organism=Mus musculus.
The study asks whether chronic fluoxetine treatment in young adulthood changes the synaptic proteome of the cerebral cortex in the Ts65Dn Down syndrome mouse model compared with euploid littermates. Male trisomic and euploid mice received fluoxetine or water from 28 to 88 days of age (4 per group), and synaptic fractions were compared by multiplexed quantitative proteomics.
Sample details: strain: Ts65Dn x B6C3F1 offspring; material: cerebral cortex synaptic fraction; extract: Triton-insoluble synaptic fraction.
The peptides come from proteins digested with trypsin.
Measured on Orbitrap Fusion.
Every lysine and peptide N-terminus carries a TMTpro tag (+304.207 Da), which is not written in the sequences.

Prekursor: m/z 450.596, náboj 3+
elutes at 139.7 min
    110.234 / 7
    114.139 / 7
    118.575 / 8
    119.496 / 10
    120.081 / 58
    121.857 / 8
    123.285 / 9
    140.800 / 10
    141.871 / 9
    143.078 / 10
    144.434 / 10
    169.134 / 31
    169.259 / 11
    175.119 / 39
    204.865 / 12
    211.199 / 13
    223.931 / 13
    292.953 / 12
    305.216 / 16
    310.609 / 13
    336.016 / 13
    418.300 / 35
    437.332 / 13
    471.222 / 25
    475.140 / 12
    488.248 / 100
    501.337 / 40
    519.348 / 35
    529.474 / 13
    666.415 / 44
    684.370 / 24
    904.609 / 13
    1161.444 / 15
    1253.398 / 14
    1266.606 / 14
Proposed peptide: LTFPVPSER
Posterior probability: 98%
Other candidates: n/a
PTMs: only the fixed ones
Bonds covered: 5 of 8
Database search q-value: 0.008
Observed mass: 1348.766 Da
Stretches of unproven order: P4-V5, P6-E8
What each peak is:
- 120.081: immonium F
- 175.119: y1
- 305.216: cleaved tag
- 418.300: b1
- 471.222: y4-NH3
- 488.248: y4
- 501.337: b2-H2O
- 519.348: b2
- 666.415: b3
- 684.370: y6